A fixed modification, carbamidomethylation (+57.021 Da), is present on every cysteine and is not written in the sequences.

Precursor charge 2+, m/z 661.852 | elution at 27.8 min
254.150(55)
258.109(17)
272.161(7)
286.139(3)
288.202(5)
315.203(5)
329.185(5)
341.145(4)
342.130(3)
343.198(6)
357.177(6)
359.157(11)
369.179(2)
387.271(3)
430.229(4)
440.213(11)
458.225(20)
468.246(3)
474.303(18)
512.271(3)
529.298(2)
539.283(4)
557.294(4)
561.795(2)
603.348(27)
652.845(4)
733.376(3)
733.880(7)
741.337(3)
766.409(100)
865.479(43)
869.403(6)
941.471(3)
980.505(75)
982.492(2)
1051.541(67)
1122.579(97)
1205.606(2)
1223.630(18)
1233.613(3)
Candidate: VTAADVYESVIR
Assignment confidence: 99%
Modifications: none
Calculated monoisotopic mass: 1321.6878 Da
Explained intensity: 93%
Backbone bonds with an ion: 10 of 11
Protein's organism: Myxococcus xanthus
Observed mass: 1321.689 Da
Labelled peaks: 766.409: y6, 1122.579: y10, 980.505: y8, 1051.541: y9, 254.150: b3-18, 865.479: y7, 603.348: y5, 458.225: b5, 474.303: y4, 1223.630: y11, 258.109: internal AAD, 359.157: internal TAAD, 440.213: b5-18, 272.161: b3, 343.198: b4, 357.177: internal AADV, 288.202: y2, 315.203: a4, 539.283: b6-18, 557.294: b6, 430.229: a5, 652.845: precursor-18(2+), 387.271: y3, 286.139: internal ADV, 1205.606: y11-18, 529.298: a6, 561.795: y10(2+)

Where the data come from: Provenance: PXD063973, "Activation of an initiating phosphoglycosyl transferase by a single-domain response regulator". In terms of species, the sample is from Myxococcus xanthus DK 1622. The sample: strain: DK1622 background; material: cells. Proteolysis: trypsin. Acquisition: HCD on Orbitrap Exploris 480.